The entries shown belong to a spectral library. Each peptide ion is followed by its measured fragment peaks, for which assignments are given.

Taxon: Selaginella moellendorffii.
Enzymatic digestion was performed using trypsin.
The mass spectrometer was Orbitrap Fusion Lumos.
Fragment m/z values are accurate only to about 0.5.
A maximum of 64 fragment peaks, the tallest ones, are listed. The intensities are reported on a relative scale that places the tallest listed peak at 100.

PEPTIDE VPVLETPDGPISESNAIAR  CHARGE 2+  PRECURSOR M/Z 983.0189
310.31 -> I=3
409.39 -> I=2 [b4]
439.32 -> I=6
522.42 -> I=4
538.47 -> I=8 [b5]
539.52 -> I=2 [b5 iso1]
540.44 -> I=3
595.55 -> I=2
611.56 -> I=3 [a6]
621.52 -> I=10 [b6-H2O]
622.47 -> I=4 [b6-H2O iso1]
631.53 -> I=6 [y6]
639.50 -> I=14 [b6]
640.53 -> I=5 [b6 iso1]
664.21 -> I=7 [y13^2]
714.77 -> I=7 [y14^2]
760.53 -> I=4 [y7]
826.86 -> I=4
833.65 -> I=3 [b8-H2O]
835.85 -> I=8 [y16^2]
847.62 -> I=10 [y8]
848.56 -> I=6 [y8 iso1]
851.65 -> I=12 [b8]
852.69 -> I=6 [b8 iso1]
908.60 -> I=5 [b9]
909.77 -> I=2 [b9 iso1]
925.04 -> I=6
933.93 -> I=14 [y18^2]
934.75 -> I=3
960.84 -> I=3 [y9]
961.76 -> I=3
962.60 -> I=3
965.00 -> I=3
965.82 -> I=8
966.82 -> I=2
974.43 -> I=13 [prec-H2O^2]
1057.78 -> I=11 [y10]
1058.81 -> I=6 [y10 iso1]
1114.81 -> I=34 [y11]
1115.83 -> I=21 [y11 iso1]
1116.83 -> I=5
1118.84 -> I=5 [b11]
1229.90 -> I=5 [y12]
1230.86 -> I=4 [y12 iso1]
1308.89 -> I=3 [y13-H2O]
1309.94 -> I=3 [y13-NH3]
1326.96 -> I=100 [y13]
1327.94 -> I=75 [y13 iso1]
1328.90 -> I=18
1335.01 -> I=2 [b13]
1336.05 -> I=2
1427.99 -> I=32 [y14]
1428.97 -> I=26 [y14 iso1]
1430.00 -> I=7
1539.00 -> I=3 [y15-H2O]
1540.05 -> I=3 [y15-NH3]
1557.05 -> I=12 [y15]
1558.07 -> I=11 [y15 iso1]
1559.17 -> I=3
1670.24 -> I=4
1671.14 -> I=5
1672.20 -> I=3
1721.11 -> I=2
1770.30 -> I=2
Chance of being right: 0.99

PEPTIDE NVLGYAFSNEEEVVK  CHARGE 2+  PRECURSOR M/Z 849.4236
580.68 -> I=19
700.07 -> I=24
720.47 -> I=24
726.07 -> I=23
728.09 -> I=17
730.12 -> I=100
734.23 -> I=18
735.16 -> I=17
743.05 -> I=66 [y13^2]
745.11 -> I=26
748.42 -> I=22
749.65 -> I=17
758.64 -> I=18
761.90 -> I=24
768.36 -> I=25
769.06 -> I=26
771.09 -> I=17
789.08 -> I=28
792.60 -> I=20 [y14^2]
794.59 -> I=31
795.24 -> I=19
796.52 -> I=20
806.32 -> I=43
807.41 -> I=20
812.49 -> I=23
813.55 -> I=43
816.17 -> I=29
817.32 -> I=24
818.52 -> I=61
819.93 -> I=25
822.30 -> I=44
826.33 -> I=17
828.23 -> I=32
829.66 -> I=25 [y7-NH3]
830.72 -> I=39
831.77 -> I=58
832.85 -> I=26
833.76 -> I=20
834.74 -> I=21 [b8-H2O]
837.52 -> I=43
838.52 -> I=25
839.76 -> I=41
840.86 -> I=24
933.68 -> I=47 [y8]
938.88 -> I=25
992.75 -> I=17
1035.63 -> I=23
1040.84 -> I=27
1063.92 -> I=56
1064.78 -> I=28
1080.78 -> I=46 [y9]
1081.76 -> I=30 [y9 iso1]
1098.77 -> I=40
1099.62 -> I=58
1100.53 -> I=36
1116.26 -> I=21
1117.02 -> I=26
1137.96 -> I=24
1151.80 -> I=68 [y10]
1155.87 -> I=23
1226.80 -> I=18
1290.82 -> I=16
1371.97 -> I=24 [y12]
1552.09 -> I=17 [b14]
Chance of being right: 0.99

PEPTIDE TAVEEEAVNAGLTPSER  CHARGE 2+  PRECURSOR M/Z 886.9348
488.40 -> I=52 [y4]
589.41 -> I=26 [y5]
686.51 -> I=72
687.54 -> I=51
730.04 -> I=35
749.24 -> I=15
758.87 -> I=13
759.54 -> I=42 [y7]
767.62 -> I=15
787.11 -> I=29
792.79 -> I=12
795.36 -> I=12
799.76 -> I=13
801.80 -> I=14
811.86 -> I=14
829.71 -> I=15 [b8]
830.72 -> I=24 [y8]
836.87 -> I=14 [y16^2]
841.86 -> I=15
845.36 -> I=23
847.37 -> I=14
848.59 -> I=16
850.68 -> I=23
852.46 -> I=20
853.54 -> I=19
854.69 -> I=32
857.51 -> I=19
859.30 -> I=14
861.15 -> I=19
863.08 -> I=13
865.10 -> I=18
866.60 -> I=26
867.29 -> I=32
868.37 -> I=43
869.43 -> I=100
871.74 -> I=14
872.40 -> I=26
874.28 -> I=13
875.33 -> I=35
877.40 -> I=28
944.70 -> I=34 [y9]
980.78 -> I=13
986.15 -> I=12
988.86 -> I=21
996.82 -> I=14
1014.73 -> I=37 [b10]
1015.69 -> I=13 [b10 iso1]
1043.68 -> I=24 [y10]
1050.58 -> I=17
1068.66 -> I=22
1069.63 -> I=16
1071.83 -> I=14 [b11]
1085.82 -> I=21
1086.83 -> I=22
1126.06 -> I=14
1158.93 -> I=13
1167.96 -> I=16
1177.86 -> I=15
1184.83 -> I=26 [b12]
1186.84 -> I=12
1230.97 -> I=20
1267.92 -> I=17
1286.00 -> I=35 [b13]
1286.98 -> I=17 [b13 iso1]
Chance of being right: 0.99